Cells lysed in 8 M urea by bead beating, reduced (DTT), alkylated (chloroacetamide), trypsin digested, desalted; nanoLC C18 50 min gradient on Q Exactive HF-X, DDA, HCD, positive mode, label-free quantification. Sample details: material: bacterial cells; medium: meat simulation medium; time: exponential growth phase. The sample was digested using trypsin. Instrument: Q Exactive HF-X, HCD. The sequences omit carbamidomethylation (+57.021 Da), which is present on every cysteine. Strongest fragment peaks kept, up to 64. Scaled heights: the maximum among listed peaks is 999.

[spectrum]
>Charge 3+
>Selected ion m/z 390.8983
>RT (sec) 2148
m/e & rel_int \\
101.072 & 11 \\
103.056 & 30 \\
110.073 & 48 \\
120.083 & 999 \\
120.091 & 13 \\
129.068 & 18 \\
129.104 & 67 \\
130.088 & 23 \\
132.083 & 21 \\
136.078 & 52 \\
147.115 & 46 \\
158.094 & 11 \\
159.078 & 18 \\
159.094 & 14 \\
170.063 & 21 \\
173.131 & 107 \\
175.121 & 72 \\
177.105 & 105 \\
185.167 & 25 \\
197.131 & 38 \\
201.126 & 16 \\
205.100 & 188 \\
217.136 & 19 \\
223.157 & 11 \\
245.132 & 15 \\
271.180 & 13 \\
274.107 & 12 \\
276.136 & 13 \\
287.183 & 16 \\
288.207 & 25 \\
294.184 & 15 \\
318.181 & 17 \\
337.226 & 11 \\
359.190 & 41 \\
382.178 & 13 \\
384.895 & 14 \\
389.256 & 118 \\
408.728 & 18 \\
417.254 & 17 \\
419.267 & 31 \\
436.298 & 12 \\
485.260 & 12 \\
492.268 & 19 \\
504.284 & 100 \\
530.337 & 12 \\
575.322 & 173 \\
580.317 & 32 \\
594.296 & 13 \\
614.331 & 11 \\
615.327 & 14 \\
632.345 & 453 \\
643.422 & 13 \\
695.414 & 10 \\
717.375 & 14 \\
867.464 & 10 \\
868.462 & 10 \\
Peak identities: y1-H2O (129.104); immonium Y (136.078); immonium H (110.073); y1 (147.115); y6^2+ (359.190); y5 (580.317); y1-NH3 (130.088); y7^2+ (408.728); y4 (417.254); y3 (318.181); b5-H2O^2+ (287.183); precursor-H2O^3+ (384.895); y6 (717.375); b4-H2O (436.298); b3-H2O (337.226); a1 (101.072)
First choice: QILVHYVGNK (probable)
Modified residues: none
Precursor mass error: +14.8 ppm
Share of listed intensity explained: 13%
Bonds covered: 6 of 9
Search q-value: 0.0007
From protein: Nucleoid-associated protein (RAK27_17020, A0AAW9JXP6)
Species: Carnobacterium maltaromaticum
Observed mass: 1169.673 Da
Stretches of unproven order: Q1-L3, G8-N9